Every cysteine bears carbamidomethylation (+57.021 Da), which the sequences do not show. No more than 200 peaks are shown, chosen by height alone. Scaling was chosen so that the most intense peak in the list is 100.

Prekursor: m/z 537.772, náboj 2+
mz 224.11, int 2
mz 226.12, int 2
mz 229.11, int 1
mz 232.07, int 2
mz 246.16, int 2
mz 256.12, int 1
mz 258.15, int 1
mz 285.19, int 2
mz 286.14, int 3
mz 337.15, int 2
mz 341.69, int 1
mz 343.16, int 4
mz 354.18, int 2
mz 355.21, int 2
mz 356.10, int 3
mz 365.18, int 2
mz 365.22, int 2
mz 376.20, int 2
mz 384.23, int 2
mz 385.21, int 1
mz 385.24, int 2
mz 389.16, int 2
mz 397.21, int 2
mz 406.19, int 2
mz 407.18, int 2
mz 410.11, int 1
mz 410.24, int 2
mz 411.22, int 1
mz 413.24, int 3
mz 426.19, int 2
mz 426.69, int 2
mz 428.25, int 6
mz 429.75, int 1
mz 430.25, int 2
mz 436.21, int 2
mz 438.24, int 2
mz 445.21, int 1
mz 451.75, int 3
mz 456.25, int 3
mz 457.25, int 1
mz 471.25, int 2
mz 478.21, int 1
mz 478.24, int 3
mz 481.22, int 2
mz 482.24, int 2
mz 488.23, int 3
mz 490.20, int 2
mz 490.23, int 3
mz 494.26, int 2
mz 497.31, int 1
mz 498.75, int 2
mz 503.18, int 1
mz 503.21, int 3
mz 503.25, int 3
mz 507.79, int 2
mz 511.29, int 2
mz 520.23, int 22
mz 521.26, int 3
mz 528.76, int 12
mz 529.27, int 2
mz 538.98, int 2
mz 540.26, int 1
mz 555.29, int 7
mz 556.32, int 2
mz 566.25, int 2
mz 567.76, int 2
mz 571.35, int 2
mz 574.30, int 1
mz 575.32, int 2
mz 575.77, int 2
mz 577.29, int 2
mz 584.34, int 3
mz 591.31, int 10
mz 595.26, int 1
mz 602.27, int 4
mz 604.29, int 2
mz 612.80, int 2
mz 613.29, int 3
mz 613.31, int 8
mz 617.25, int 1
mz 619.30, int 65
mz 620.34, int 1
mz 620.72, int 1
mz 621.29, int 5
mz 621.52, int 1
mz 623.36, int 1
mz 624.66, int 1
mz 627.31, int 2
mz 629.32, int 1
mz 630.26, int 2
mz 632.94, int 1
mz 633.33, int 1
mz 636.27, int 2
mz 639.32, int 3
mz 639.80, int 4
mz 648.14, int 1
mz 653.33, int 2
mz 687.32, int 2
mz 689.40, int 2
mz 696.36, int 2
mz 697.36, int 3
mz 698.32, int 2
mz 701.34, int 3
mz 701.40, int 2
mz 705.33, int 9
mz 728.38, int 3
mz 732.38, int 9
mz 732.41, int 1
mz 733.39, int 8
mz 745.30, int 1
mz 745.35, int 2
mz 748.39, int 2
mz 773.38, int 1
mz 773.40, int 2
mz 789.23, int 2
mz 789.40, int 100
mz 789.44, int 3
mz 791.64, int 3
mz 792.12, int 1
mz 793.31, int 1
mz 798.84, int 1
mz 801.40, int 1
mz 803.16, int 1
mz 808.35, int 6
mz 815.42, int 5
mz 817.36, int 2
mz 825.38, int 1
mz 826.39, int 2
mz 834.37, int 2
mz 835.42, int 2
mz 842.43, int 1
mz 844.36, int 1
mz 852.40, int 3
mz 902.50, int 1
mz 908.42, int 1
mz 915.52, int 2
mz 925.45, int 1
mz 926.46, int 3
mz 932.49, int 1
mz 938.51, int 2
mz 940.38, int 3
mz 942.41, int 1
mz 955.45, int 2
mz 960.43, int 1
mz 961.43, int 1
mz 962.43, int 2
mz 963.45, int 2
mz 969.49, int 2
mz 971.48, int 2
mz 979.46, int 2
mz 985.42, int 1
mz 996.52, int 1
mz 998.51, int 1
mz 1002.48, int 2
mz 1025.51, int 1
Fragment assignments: 246.16 is y2; 406.19 is y3; 520.23 is y4; 619.30 is y5; 732.38 is y6; 789.40 is y7; 902.50 is y8; 451.75 is y8++; 286.14 is b3; 343.16 is b4; 456.25 is b5; 389.16 is y3-NH3; 503.21 is y4-NH3; 602.27 is y5-NH3; 438.24 is b5-H2O; 258.15 is a3; 428.25 is a5; 528.76 is precursor-H2O++; 457.25 is b5 isotope
Possible sequences: {"DGIGIVNCAR": 0.99}
Mods: only the fixed ones
Calculated mass: 1073.5288 Da
Share of listed intensity explained: 46%
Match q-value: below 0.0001
From protein: D-isomer specific 2-hydroxyacid dehydrogenase, NAD-binding (Fjoh_2461, A5FH27)

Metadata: Sample species: Flavobacterium johnsoniae. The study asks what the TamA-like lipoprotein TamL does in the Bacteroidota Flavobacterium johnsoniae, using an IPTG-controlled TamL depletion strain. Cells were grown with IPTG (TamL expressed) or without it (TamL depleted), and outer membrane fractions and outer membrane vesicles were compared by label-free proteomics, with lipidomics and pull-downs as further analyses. Sample details: medium: CYE medium. The enzyme used for digestion was trypsin. Analysis was carried out on timsTOF Pro.